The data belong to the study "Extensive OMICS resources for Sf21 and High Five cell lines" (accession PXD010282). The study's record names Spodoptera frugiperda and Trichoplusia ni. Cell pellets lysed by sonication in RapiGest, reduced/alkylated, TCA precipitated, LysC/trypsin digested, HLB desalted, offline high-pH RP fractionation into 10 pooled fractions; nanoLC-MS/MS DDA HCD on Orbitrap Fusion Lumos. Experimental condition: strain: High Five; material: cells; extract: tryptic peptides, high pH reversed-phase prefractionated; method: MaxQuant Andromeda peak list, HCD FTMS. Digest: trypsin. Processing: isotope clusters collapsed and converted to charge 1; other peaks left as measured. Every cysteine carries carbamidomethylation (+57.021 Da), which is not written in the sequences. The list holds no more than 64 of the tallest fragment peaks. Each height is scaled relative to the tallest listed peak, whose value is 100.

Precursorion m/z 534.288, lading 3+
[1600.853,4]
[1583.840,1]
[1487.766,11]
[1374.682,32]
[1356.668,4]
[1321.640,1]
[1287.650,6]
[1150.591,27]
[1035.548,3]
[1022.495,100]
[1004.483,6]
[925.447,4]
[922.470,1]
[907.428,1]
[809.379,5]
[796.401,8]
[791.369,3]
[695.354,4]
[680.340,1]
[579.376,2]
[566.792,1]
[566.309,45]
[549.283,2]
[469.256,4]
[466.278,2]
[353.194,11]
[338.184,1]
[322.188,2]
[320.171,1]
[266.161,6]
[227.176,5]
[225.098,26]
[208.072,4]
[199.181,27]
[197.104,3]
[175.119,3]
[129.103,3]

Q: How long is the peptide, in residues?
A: 13 residues long.

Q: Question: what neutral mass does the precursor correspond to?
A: 1599.842 Da, calculated as (m/z − 1.00728) × 3.

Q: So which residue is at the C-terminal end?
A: It is arginine (R).

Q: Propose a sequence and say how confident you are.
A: LISHKPETEPFFR (99%)

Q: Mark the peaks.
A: 1022.495 -> y8 | 566.309 -> y4 | 1374.682 -> y11 | 199.181 -> a2 | 1150.591 -> y9 | 225.098 -> int. SH | 1487.766 -> y12 | 353.194 -> int. SHK | 796.401 -> y6 | 266.161 -> int. HK | 1287.650 -> y10 | 1004.483 -> y8-H2O | 227.176 -> b2 | 1600.853 -> precursor | 695.354 -> y5 | 469.256 -> y3 | 1356.668 -> y11-H2O | 925.447 -> y7 | 197.104 -> int. SH-CO | 1035.548 -> b9 | 175.119 -> y1 | 549.283 -> y4-NH3 | 466.278 -> int. ISHK | 322.188 -> y2 | 338.184 -> int. ISH | 320.171 -> int. ISH-H2O | 907.428 -> y7-H2O

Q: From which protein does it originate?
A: Ubiquitin carboxyl-terminal hydrolase 7 (LOC113492018, A0A7E5V9X9, Trichoplusia ni), residues 157 to 169.